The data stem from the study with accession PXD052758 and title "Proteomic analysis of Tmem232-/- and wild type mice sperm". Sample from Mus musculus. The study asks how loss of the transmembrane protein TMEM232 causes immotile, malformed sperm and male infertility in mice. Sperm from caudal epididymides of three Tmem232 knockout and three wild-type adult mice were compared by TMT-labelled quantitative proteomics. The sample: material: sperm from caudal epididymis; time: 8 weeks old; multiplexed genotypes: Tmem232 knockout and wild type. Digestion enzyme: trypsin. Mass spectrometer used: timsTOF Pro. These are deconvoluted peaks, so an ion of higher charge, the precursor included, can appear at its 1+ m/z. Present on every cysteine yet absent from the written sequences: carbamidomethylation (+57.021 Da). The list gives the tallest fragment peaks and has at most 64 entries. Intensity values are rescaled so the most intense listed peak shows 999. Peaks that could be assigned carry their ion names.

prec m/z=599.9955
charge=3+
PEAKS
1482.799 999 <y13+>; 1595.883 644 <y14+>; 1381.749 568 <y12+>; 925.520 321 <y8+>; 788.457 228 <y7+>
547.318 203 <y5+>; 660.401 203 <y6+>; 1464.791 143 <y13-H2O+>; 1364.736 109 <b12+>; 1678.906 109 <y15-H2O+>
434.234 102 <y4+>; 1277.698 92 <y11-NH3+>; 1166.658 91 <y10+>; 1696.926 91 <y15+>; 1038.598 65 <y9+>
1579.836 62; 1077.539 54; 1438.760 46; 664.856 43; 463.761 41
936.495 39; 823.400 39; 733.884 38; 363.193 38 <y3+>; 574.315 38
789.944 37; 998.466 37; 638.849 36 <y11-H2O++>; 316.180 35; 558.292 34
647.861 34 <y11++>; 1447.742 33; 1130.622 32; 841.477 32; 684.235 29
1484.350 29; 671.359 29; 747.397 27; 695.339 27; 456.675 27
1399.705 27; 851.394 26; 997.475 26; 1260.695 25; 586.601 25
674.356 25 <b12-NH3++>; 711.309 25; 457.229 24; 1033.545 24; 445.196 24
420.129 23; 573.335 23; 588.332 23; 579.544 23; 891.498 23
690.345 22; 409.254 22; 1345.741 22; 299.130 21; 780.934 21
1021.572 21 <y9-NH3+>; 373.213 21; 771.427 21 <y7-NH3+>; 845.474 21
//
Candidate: TTLTSQQIHQILASTR
Assignment confidence: 0.99
Alternative assignments: none
Molecular formula: C76H132N24O26
Theoretical neutral mass: 1796.9745 Da
Bond coverage: 13 of 15
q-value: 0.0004
Protein: Collagen alpha-3(VI) chain (Col6a3, E9PWQ3)
Protein's organism: Mus musculus
Neutral mass: 1796.965 Da
Specificity: one end was not made by the enzyme
Residues whose order the peaks leave open: S14-R16